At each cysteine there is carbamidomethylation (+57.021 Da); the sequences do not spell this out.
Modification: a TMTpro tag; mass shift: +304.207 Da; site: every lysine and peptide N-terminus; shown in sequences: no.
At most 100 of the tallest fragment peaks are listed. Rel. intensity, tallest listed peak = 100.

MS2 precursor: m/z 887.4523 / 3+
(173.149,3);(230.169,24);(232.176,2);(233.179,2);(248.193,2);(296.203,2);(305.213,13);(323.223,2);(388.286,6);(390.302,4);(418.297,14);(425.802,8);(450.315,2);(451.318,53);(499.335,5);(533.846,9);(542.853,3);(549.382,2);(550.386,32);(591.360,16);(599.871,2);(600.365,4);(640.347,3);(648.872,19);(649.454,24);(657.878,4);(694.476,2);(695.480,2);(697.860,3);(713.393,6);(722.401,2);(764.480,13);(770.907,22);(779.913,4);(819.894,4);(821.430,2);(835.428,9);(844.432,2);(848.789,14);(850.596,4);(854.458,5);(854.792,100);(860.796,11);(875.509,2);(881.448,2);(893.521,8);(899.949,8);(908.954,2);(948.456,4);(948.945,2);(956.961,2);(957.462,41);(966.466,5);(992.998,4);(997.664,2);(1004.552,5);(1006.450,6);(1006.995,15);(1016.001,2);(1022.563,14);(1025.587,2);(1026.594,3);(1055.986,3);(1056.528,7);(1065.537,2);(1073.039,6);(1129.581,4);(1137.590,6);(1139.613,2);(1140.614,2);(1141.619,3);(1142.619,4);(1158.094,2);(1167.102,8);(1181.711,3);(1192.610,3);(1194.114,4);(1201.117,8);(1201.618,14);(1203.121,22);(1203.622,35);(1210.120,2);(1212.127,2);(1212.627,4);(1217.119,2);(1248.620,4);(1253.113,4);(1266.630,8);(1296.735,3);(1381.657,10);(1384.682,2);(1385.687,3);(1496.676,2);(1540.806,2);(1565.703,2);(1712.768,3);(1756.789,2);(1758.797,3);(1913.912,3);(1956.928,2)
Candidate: LKFS(ph)DDEDEEDVVK (prob. 0.99)
Chemical formula: C95[13C]21H186N19[15N]6O42P; Share of listed intensity explained: 67%; Cleavages seen: 13 of 13
Marked peaks: 451.318 is y1, 550.386 is y2, 649.454 is y3, 764.480 is y4, 893.521 is y5, 1022.563 is y6, 1137.590 is y7, 1266.630 is y8, 1381.657 is y9, 1496.676 is y10, 418.297 is b1, 850.596 is b2, 425.802 is b2++, 997.664 is b3, 499.335 is b3++, 640.347 is b5++, 697.860 is b6++, 819.894 is b8++, 948.945 is b10++, 1006.450 is b11++, 1055.986 is b12++, 875.509 is y5-H2O, 1004.552 is y6-H2O, 1248.620 is y8-H2O, 1565.703 is y11-H3PO4, 1712.768 is y12-H3PO4, 1073.039 is y13-H3PO4++, 533.846 is b4-H3PO4++, 1181.711 is b5-H3PO4, 591.360 is b5-H3PO4++, 1296.735 is b6-H3PO4, 648.872 is b6-H3PO4++, 713.393 is b7-H3PO4++, 1540.806 is b8-H3PO4, 770.907 is b8-H3PO4++, 835.428 is b9-H3PO4++, 899.949 is b10-H3PO4++, 1913.912 is b11-H3PO4, 957.462 is b11-H3PO4++, 1006.995 is b12-H3PO4++, 1056.528 is b13-H3PO4++, 390.302 is a1, 854.792 is prec-H3PO4+++, 881.448 is prec-H2O+++, 305.213 is cleaved tag

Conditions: Recorded for this sample: fraction: 6. Proteolytic enzyme: trypsin. Precursors were fragmented using HCD.